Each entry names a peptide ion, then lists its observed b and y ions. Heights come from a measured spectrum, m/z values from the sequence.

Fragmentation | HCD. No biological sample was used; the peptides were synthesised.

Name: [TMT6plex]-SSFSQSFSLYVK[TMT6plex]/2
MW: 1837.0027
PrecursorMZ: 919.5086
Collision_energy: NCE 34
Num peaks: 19
317.202 27 b1
376.276 100 y1
404.234 26 b2
475.344 46 y2
551.303 28 b3
751.492 19 y4
766.393 30 b5
838.524 31 y5
853.425 28 b6
985.592 15 y6
1000.494 17 b7
1072.624 20 y7
1087.526 25 b8
1200.610 27 b9
1287.715 11 y9
1363.673 16 b10
1434.783 4 y10
1462.742 10 b11
1521.815 6 y11

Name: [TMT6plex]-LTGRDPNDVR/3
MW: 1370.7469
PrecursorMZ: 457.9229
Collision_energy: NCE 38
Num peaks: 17
175.119 23 y1
274.187 100 y2
300.659 3 y5^2+
329.216 8 b4^2+
343.254 6 b1
386.729 32 b5^2+
389.214 2 y3
435.256 1 b6^2+
444.302 4 b2
492.277 8 b7^2+
501.323 4 b3
503.257 3 y4
515.257 1 y9^2+
549.791 64 b8^2+
599.325 2 b9^2+
600.310 19 y5
715.337 1 y6

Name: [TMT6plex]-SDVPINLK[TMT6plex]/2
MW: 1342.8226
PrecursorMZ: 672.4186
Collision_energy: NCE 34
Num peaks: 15
317.202 9 b1
376.276 26 y1
407.273 2 y5^2+
432.229 100 b2
489.360 10 y2
531.298 40 b3
603.403 13 y3
628.350 4 b4
716.487 3 y4
741.434 5 b5
813.540 33 y5
855.477 5 b6
912.608 9 y6
968.561 3 b7
1027.635 2 y7

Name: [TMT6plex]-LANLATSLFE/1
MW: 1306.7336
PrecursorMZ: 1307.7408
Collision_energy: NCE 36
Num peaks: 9
295.129 3 y2
343.254 41 b1
414.291 39 b2
528.334 100 b3
641.418 59 b4
712.456 48 b5
813.503 23 b6
900.535 19 b7
1013.619 4 b8

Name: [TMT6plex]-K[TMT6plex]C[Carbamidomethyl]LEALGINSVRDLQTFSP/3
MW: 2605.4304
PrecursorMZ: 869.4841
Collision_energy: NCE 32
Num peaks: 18
116.071 91 y1
203.103 100 y2
495.296 43 b4^2+
530.815 72 b5^2+
587.357 80 b6^2+
615.868 70 b7^2+
672.410 33 b8^2+
729.431 17 b9^2+
772.947 15 b10^2+
822.481 24 b11^2+
958.045 26 b13^2+
1014.587 17 b14^2+
1078.617 41 b15^2+
1129.141 61 b16^2+
1202.675 61 b17^2+
1246.191 57 b18^2+
1263.633 15 y11
1433.738 24 y13

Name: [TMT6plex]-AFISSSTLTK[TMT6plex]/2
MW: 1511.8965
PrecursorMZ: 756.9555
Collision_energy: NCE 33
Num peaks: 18
301.207 90 b1
376.276 55 y1
448.276 100 b2
477.323 47 y2
561.360 68 b3
590.407 22 y3
648.392 28 b4
691.455 19 y4
735.424 28 b5
778.487 22 y5
822.456 13 b6
865.519 26 y6
923.504 14 b7
952.551 59 y7
1036.588 13 b8
1065.635 24 y8
1137.635 12 b9
1212.704 27 y9

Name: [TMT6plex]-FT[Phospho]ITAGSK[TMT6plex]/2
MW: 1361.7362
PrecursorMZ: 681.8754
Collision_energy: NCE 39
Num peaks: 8
376.276 45 y1
377.239 66 b1
463.308 21 y2
520.329 58 y3
558.253 8 b2
591.366 62 y4
692.414 100 y5
805.498 61 y6